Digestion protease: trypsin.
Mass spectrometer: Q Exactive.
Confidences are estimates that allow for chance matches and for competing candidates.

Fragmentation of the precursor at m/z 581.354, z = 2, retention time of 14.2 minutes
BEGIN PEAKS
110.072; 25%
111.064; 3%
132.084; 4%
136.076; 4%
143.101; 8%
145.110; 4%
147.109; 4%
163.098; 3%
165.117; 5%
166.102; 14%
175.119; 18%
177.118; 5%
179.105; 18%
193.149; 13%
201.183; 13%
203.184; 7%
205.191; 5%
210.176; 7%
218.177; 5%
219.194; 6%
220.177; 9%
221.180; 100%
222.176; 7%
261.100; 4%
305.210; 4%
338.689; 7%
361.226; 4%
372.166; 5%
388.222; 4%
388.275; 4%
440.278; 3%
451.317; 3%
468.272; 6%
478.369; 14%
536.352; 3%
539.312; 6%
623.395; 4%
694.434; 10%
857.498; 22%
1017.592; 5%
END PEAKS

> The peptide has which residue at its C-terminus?
Arginine [R].

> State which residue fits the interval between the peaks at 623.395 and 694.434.
Between the peaks lies a gap of 71.039, matching alanine (A), for which the residue mass is 71.037.

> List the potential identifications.
1. [iTRAQ8plex]-YAHVVLR - very likely

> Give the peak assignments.
110.072 imm(H), 136.076 imm(Y), 175.119 y(1), 305.210 whole tag, 388.222 b(4)^2+, 440.278 a(1), 468.272 b(1), 539.312 b(2), 623.395 y(5), 694.434 y(6)

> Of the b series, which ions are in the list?
b1, b2 and b4.

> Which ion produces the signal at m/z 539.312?
m/z 539.312 is identified as b(2), representing the first 2 residues (YA), charge 1+.

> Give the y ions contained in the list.
y1, y5 and y6.